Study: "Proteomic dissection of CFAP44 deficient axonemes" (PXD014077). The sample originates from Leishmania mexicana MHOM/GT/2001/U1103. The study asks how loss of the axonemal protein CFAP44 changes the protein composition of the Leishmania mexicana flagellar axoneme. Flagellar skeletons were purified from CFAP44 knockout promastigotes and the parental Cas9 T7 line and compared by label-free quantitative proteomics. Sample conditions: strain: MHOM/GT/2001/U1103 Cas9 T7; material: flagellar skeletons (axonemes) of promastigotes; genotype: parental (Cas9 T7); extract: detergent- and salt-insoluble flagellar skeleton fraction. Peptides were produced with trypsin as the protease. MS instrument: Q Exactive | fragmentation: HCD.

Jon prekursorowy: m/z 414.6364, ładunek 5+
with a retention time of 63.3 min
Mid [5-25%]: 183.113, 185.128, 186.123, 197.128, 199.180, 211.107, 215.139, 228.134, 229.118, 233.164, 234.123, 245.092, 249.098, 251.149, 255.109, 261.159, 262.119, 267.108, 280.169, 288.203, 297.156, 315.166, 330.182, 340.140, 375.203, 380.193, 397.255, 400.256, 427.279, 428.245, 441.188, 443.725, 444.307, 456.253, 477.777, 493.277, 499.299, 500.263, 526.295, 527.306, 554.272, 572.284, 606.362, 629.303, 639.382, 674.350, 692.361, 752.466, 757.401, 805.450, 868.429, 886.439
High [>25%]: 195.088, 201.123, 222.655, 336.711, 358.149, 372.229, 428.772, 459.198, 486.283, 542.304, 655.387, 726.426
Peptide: GHYTIGKEIVDLALDRIR, near certain, 99%
Modified residues: none
Monoisotopic mass: 2068.1429 Da
Precursor error: +1.3 ppm
Matched intensity: 72%
Cleavages seen: 15 of 17
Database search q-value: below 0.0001
Order taken from the database: G1-H2, I17-R18
Peaks accounted for:
185.128	int(LA)
186.123	int(GK)
195.088	b2
197.128	int(TI-H2O)
201.123	int(DL-CO)
215.139	int(TI)
222.655	y3++
229.118	int(DL)
280.169	y4++
288.203	y2
297.156	int(GKE-H2O)
315.166	int(GKE)
336.711	y5++
340.140	b3-H2O
358.149	b3
372.229	y6++
400.256	int(TIGK)
427.279	y3-NH3
428.772	y7++
441.188	b4-H2O
443.725	b8++
444.307	y3
456.253	int(ALDR)
459.198	b4
486.283	y8++
500.263	b9++
527.306	y9-NH3++
542.304	y4-NH3
554.272	b5-H2O
572.284	b5
629.303	b6
655.387	y5-NH3
726.426	y6-NH3
757.401	b7
868.429	b8-H2O
886.439	b8
Apparently also in the isolation window: LNFLLLEHIK/3 at m/z 413.92, with b2 228.134, b3 375.203, y3 397.255, y4 526.295, y5 639.382, y6 752.466